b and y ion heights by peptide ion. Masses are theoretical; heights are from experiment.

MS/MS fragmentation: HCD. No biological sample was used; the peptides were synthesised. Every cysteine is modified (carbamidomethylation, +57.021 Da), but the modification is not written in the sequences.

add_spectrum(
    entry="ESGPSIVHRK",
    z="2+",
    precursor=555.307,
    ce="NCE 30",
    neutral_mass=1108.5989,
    x=[147.113, 303.214, 418.759, 440.273, 447.269, 482.254, 490.785, 539.341, 652.425, 739.457, 836.510, 893.532],
    abundance=[35, 27, 86, 60, 100, 15, 63, 65, 33, 25, 27, 21],
    annotation=["y1", "y2", "y7++", "y3", "y8++", "b9++", "y9++", "y4", "y5", "y6", "y7", "y8"]
)

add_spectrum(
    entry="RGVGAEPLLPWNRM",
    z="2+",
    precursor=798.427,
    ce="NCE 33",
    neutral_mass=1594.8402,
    x=[570.299, 703.334, 723.902, 780.436, 816.419, 893.520, 1026.555, 1176.652, 1439.746],
    abundance=[67, 30, 46, 27, 8, 100, 66, 9, 16],
    annotation=["b6", "y5", "b13++", "b8", "y6", "b9", "y8", "b11", "y13"]
)

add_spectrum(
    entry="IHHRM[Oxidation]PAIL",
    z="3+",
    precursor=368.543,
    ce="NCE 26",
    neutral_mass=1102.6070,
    x=[132.102, 245.186, 251.150, 272.659, 346.176, 388.209, 394.703, 430.221, 486.763, 495.769, 544.310, 691.346, 859.436],
    abundance=[35, 2, 23, 1, 12, 2, 7, 100, 21, 1, 1, 2, 4],
    annotation=["y1", "y2", "b2", "b4++", "b5++", "b3", "b6++", "b7++", "b8++", "y8++", "b4", "b5", "b7"]
)

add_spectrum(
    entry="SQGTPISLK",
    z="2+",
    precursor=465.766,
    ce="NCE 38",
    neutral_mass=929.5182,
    x=[147.113, 216.098, 260.197, 273.119, 279.186, 347.229, 460.313, 557.366, 658.413, 715.435],
    abundance=[55, 54, 24, 15, 7, 92, 11, 100, 9, 53],
    annotation=["y1", "b2", "y2", "b3", "y5++", "y3", "y4", "y5", "y6", "y7"]
)

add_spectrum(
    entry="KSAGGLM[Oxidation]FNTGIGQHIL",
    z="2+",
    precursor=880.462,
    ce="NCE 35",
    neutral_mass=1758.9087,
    x=[132.102, 216.134, 245.186, 287.171, 344.193, 382.245, 401.214, 514.298, 540.761, 550.298, 567.325, 661.334, 737.430, 758.372, 838.478, 922.445, 952.521, 1023.493, 1080.514, 1099.589, 1193.598, 1250.620, 1378.678],
    abundance=[8, 17, 18, 24, 15, 100, 16, 57, 14, 18, 60, 17, 25, 46, 22, 14, 16, 13, 33, 20, 15, 15, 38],
    annotation=["y1", "b2", "y2", "b3", "b4", "y3", "b5", "b6", "b11++", "y10++", "y5", "b7", "y7", "b15++", "y8", "b9", "y9", "b10", "b11", "y10", "b12", "b13", "b14"]
)

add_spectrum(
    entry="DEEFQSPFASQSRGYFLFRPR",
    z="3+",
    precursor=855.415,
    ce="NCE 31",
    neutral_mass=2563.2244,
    x=[175.119, 245.077, 272.172, 374.119, 521.188, 757.405, 792.923, 866.458, 914.984, 958.500, 1022.529, 1096.063],
    abundance=[11, 56, 8, 64, 14, 18, 18, 12, 92, 100, 49, 25],
    annotation=["y1", "b2", "y2", "b3", "b4", "y12++", "y13++", "y14++", "y15++", "y16++", "y17++", "y18++"]
)

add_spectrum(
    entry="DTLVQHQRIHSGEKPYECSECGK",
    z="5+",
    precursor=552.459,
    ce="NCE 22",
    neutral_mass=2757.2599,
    x=[147.113, 217.082, 330.166, 364.165, 410.223, 429.234, 493.208, 510.878, 580.240, 614.831, 673.673, 688.979, 722.298, 734.665, 740.270, 777.352],
    abundance=[3, 100, 11, 7, 7, 9, 11, 11, 25, 8, 20, 13, 10, 12, 18, 14],
    annotation=["y1", "b2", "b3", "y3", "b10+++", "b4", "y4", "y13+++", "y5", "b10++", "b17+++", "y17+++", "y12++", "y18+++", "y6", "y19+++"]
)